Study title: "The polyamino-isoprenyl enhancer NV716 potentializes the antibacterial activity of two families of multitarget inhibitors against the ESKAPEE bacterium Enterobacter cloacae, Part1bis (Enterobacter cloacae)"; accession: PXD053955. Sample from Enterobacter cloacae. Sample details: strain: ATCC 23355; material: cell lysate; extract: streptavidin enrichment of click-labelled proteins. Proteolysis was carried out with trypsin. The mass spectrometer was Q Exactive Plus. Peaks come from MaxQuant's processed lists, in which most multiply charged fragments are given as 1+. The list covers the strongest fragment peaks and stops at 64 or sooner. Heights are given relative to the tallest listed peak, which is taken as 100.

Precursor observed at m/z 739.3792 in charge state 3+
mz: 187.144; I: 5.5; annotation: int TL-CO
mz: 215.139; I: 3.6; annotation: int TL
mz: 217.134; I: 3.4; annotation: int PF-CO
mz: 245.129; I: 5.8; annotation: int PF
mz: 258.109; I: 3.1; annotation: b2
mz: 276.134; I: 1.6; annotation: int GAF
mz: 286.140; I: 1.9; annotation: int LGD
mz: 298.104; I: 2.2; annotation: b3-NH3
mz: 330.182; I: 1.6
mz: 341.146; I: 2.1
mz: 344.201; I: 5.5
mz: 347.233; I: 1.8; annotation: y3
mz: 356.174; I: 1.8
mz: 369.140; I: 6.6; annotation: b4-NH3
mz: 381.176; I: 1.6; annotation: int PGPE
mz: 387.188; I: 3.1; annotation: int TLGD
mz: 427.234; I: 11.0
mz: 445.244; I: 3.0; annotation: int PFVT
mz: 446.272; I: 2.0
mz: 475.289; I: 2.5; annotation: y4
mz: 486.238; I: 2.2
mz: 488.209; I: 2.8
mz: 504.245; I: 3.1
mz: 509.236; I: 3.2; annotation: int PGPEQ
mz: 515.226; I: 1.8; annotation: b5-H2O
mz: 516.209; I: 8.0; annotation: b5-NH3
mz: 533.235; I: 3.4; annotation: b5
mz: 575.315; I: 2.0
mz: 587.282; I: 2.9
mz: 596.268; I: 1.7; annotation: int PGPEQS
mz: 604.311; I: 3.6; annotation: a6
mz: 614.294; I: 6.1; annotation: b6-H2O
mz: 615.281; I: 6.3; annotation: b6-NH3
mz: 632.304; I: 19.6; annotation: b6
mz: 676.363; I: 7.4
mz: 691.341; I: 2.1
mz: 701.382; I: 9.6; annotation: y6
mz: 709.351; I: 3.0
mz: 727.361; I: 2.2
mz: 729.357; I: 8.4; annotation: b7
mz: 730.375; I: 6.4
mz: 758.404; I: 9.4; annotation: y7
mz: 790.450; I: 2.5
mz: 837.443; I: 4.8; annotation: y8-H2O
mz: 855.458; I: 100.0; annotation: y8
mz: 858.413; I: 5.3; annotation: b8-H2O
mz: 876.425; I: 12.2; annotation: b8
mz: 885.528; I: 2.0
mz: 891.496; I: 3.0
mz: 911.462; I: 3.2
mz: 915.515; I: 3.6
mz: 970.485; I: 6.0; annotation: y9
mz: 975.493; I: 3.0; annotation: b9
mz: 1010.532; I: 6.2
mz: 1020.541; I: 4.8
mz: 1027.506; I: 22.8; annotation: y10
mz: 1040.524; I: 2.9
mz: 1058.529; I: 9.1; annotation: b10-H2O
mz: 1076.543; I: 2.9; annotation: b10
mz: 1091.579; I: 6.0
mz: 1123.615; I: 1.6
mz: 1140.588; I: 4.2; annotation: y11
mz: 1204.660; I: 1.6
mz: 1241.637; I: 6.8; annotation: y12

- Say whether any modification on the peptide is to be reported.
  No, nothing to report.

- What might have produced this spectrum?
  QEGAFVPFVTLGDPGPEQSLK
Estimated probability: 0.99

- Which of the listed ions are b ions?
  b2, b5, b6, b7, b8, b9 and b10.